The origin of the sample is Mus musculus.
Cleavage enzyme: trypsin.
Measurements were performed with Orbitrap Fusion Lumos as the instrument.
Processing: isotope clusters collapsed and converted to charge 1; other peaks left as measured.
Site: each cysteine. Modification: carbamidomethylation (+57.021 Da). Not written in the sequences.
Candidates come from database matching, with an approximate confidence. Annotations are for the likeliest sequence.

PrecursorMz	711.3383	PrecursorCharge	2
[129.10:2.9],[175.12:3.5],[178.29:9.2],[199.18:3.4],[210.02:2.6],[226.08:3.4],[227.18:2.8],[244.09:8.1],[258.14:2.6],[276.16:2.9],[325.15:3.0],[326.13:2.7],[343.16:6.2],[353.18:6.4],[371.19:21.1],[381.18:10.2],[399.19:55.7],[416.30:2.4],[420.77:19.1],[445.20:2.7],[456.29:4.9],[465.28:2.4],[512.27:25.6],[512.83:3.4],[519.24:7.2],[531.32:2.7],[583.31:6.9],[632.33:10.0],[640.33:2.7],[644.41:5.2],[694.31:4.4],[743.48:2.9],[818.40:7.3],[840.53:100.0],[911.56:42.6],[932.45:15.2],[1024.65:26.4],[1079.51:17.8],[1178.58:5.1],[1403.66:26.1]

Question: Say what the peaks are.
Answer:
| m/z | ion |
|---|---|
| 129.10 | y1-H2O |
| 226.08 | b2-H2O |
| 244.09 | b2 |
| 258.14 | y2-H2O |
| 276.16 | y2 |
| 325.15 | b3-H2O |
| 326.13 | b3-NH3 |
| 343.16 | b3 |
| 519.24 | y4 |
| 632.33 | y5 |
| 818.40 | y6 |
| 932.45 | y7 |
| 1079.51 | y8 |
| 1178.58 | y9 |

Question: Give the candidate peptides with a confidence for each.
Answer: QDVFNWLNEEK
How sure: secure
Other possibilities: nothing close

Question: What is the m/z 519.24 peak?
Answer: m/z 519.24 is assigned as y4, that is, the last 4 residues (NEEK), charge 1+.

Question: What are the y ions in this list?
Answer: y2, y4, y5, y6, y7, y8 and y9.

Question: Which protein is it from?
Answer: Serine/threonine-protein phosphatase 6 regulatory subunit 1 (Ppp6r1, Q7TSI3), residues 180 to 190.